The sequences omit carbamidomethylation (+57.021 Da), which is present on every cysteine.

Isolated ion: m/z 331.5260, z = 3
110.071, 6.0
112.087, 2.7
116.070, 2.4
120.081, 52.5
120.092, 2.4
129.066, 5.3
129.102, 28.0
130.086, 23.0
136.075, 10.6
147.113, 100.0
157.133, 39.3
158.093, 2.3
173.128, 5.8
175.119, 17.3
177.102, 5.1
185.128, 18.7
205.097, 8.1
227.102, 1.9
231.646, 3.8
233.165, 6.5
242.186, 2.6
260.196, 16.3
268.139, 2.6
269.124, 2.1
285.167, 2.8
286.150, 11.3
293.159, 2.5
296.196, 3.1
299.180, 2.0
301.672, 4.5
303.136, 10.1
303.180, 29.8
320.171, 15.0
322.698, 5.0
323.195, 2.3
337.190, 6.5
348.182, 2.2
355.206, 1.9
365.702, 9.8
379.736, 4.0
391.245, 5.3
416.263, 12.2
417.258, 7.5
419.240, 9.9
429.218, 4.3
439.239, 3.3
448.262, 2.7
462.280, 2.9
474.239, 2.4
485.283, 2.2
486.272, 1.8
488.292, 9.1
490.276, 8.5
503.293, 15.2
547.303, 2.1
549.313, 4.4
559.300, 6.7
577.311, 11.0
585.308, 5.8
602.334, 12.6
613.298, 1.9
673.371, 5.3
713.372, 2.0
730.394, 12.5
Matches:
* YRVASLQR	99%
Modifications: none
Molecular formula: C43H73N15O12
Theoretical neutral mass: 991.5563 Da
Precursor mass error: -0.1 ppm
Explained intensity: 29%
Cleavages seen: 6 of 7
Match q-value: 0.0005
Source protein: BTB/POZ domain-containing protein 17 (Btbd17, Q9DB72)
Residues: 145-152
Measured neutral mass: 991.556 Da
Peak identities: imm. R-NH3 112.087 | imm. Y 136.075 | y1-NH3 158.093 | y1 175.119 | y2-H2O 285.167 | y2-NH3 286.150 | y2 303.180 | b2 320.171 | b6-NH3++ 337.190 | a3 391.245 | y3 416.263 | b3 419.240 | a4 462.280 | y4-H2O 485.283 | y4-NH3 486.272 | b4 490.276 | y4 503.293 | a5 549.313 | b5-H2O 559.300 | b5 577.311 | b6-NH3 673.371

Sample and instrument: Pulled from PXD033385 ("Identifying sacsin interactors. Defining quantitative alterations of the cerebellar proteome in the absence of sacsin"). Organisms in this study: Homo sapiens and Mus musculus. Sample details: strain: C57BL/6; material: cerebellum; genotype: wild type; extract: whole tissue lysate (8 M urea); method: Orbitrap Exploris 480. Proteins were digested with trypsin. The fragments were produced by HCD.